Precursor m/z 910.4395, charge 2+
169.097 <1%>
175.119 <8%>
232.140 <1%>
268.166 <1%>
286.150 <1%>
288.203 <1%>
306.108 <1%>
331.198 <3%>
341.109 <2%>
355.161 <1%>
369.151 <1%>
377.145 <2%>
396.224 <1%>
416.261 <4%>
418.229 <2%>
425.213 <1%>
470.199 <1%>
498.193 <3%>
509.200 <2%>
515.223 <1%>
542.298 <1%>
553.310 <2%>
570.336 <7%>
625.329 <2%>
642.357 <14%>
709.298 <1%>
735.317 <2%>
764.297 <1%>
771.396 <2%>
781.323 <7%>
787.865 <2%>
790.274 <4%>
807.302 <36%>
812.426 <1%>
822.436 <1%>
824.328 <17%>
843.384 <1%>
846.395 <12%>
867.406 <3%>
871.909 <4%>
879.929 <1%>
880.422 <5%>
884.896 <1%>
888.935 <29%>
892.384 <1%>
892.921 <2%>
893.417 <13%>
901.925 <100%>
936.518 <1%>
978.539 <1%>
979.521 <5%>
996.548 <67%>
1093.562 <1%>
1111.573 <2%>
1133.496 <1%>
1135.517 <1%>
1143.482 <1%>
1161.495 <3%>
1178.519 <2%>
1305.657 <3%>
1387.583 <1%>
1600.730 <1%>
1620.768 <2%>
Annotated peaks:
175.12 y1
288.20 y2
416.26 y3
642.36 y5
771.40 y6
996.55 y8
1111.57 y9
1305.66 y11
1620.77 y14
515.22 b4
709.30 b6
824.33 b7
1178.52 b10
625.33 y5-NH3
978.54 y8-H2O
979.52 y8-NH3
1093.56 y9-H2O
369.15 b3-NH3
498.19 b4-NH3
807.30 b7-NH3
1161.50 b10-NH3
1387.58 b12-NH3
901.93 precursor-NH3++
355.16 internal-PEQ
Interpretation: [+43.0058]-RGEEGHDPKEPEQLR [99%]
Elemental formula: C74H118N26O28
Calculated mass: 1818.8609 Da
Mass error: +2.0 ppm
Backbone bonds with an ion: 9 of 14
Organism: Homo sapiens
Measured neutral mass: 1818.864 Da
Order taken from the database: G2-E4, G5-H6, P8-K9, P11-E12

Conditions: Taxonomy: Homo sapiens. The sample: clinical group: histologically normal; time: adult; material: CD4+ T cells; extract: basic reversed-phase peptide fractionation; method: basic reversed-phase fractionation, LTQ Orbitrap Elite; fraction: 01. The peptides result from digestion with trypsin. Fragmentation | HCD.